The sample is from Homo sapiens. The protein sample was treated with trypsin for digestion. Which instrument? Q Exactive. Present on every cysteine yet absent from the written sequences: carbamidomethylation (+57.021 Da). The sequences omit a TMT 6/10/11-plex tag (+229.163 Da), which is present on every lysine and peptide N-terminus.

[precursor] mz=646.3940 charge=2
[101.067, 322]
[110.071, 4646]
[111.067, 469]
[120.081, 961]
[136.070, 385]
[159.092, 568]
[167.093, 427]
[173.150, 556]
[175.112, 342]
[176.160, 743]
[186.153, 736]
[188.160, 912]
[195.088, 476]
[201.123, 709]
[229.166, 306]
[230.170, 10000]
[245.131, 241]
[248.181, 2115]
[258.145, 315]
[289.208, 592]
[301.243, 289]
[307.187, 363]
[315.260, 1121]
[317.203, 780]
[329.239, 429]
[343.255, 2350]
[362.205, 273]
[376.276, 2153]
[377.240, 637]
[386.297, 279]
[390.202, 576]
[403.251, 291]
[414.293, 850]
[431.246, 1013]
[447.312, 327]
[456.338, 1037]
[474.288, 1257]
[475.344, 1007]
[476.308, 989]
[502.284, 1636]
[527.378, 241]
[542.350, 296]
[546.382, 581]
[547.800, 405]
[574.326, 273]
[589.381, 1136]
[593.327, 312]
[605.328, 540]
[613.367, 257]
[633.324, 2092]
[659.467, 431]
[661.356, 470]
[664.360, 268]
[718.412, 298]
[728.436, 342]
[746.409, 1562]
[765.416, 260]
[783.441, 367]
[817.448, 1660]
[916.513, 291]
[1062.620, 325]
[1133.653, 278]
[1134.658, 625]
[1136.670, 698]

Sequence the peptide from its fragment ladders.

The neutral mass is 1290.773 Da for the 2+ precursor at m/z 646.3940.

Stepping through the y ions from the C-terminus, beginning from water plus a proton (19.018):
y1 376.276: +357.258 = K(+229.16)
y2 475.344: +99.068 = V
y3 546.382: +71.038 = A
y4 659.467: +113.085 = L/I
Final y -> MH+: 632.31 = an open gap

b series, read from the N-terminus, beginning at a proton (1.007):
b1 317.203: +316.196 = S with the terminal +229.16
b2 431.246: +114.043 = N
b3 502.284: +71.038 = A
b4 633.324: +131.040 = M
b5 746.409: +113.085 = L/I
b6 817.448: +71.039 = A
b7 916.513: +99.065 = V
Last b ion to MH+ minus water: 357.26 = K(+229.16)

The peptide matched here is SNAMLAVK; its mass is calculated as 1290.774 Da. The ladders do not distinguish L from I.

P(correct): 0.99
Peak annotations:
376.276,y1
475.344,y2
546.382,y3
659.467,y4
317.203,b1
431.246,b2
502.284,b3
633.324,b4
746.409,b5
817.448,b6
916.513,b7
289.208,a1
403.251,a2
474.288,a3
605.328,a4
718.412,a5
230.170,cleaved tag